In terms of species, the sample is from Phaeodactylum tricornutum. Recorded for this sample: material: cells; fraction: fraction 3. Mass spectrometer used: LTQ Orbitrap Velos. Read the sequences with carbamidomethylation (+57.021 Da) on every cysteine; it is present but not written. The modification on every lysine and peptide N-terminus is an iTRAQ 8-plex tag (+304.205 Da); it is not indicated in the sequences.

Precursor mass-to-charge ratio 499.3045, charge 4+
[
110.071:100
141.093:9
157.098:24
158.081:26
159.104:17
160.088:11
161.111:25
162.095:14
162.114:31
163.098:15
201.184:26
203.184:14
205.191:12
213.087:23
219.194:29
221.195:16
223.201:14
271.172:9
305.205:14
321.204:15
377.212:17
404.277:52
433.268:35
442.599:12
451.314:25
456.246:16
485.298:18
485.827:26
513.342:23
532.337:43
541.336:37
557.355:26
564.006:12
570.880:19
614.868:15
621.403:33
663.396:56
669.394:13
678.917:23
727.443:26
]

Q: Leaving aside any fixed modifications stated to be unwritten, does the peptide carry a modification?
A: The answer is no.

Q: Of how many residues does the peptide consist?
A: Number of residues: 10.

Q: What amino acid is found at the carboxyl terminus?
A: Lysine (K)

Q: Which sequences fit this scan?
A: VHPDTGISKK, 0.99

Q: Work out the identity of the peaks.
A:
m/z 110.071: imm H
m/z 213.087: internal PD
m/z 271.172: b(2)^2
m/z 377.212: b(4)^2
m/z 404.277: b(1)
m/z 451.314: y(1)
m/z 456.246: b(6)^2
m/z 485.298: y(8)^3
m/z 485.827: y(3)^2
m/z 513.342: a(2)
m/z 541.336: b(2)
m/z 570.880: y(5)^2
m/z 621.403: y(6)^2
m/z 678.917: y(7)^2
m/z 727.443: y(8)^2

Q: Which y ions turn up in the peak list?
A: y1, y3, y5, y6, y7 and y8.

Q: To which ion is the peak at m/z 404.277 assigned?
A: m/z 404.277 corresponds to b(1), i.e. the first residue (V), charge 1+.

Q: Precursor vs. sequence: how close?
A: Expected m/z 499.3095; deviation -10.0 ppm.